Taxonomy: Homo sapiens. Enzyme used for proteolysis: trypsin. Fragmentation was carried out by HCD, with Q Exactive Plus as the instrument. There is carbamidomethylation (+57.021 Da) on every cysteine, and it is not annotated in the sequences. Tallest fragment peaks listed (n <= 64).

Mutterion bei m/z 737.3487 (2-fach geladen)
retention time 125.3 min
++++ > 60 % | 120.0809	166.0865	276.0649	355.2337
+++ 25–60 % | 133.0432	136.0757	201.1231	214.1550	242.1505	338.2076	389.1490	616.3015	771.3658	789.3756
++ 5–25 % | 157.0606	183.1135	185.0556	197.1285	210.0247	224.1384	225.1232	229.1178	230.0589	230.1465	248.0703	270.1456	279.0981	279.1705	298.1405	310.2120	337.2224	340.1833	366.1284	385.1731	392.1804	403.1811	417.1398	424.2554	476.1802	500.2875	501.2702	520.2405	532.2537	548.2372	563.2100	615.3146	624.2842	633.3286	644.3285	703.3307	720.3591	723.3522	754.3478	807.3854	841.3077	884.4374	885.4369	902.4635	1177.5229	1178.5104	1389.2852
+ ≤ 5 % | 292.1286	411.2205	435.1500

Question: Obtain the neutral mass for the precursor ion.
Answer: Multiplying (m/z − 1.00728) by 2 gives a neutral mass of 1472.683 Da.

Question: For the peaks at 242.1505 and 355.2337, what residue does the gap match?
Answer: gap=113.0832; residue=leucine or isoleucine (L/I); residue mass=113.0841

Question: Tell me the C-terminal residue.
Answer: Phenylalanine (F).

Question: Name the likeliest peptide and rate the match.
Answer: QLIYDSSLCDLF
Chance of being right: 0.99

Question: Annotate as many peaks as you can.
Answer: immonium F at 120.0809, immonium C(cam) at 133.0432, immonium Y at 136.0757, y1 at 166.0865, int(SL-H2O) at 183.1135, int(SL) at 201.1231, a2 at 214.1550, b2-H2O at 224.1384, b2-NH3 at 225.1232, int(DL) at 229.1178, b2 at 242.1505, int(CD-CO) at 248.0703, int(CD) at 276.0649, int(YD) at 279.0981, y2 at 279.1705, b3-H2O at 337.2224, b3-NH3 at 338.2076, b3 at 355.2337, int(YDS) at 366.1284, int(LCD) at 389.1490, int(IYD) at 392.1804, int(DSSL) at 403.1811, int(SLCD) at 476.1802, b4-H2O at 500.2875, b4-NH3 at 501.2702, b5-H2O at 615.3146, b5-NH3 at 616.3015, b5 at 633.3286, b6-NH3 at 703.3307, b6 at 720.3591, y6 at 754.3478, b7-H2O at 789.3756, b7 at 807.3854, b8-H2O at 902.4635, b10-H2O at 1177.5229, b10-NH3 at 1178.5104

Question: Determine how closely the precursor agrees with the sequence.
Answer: The mass error is -2.0 ppm, as the calculated m/z is 737.3501.

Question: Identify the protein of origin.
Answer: Mammaglobin-A (SCGB2A2, Q13296), residues 82 to 93.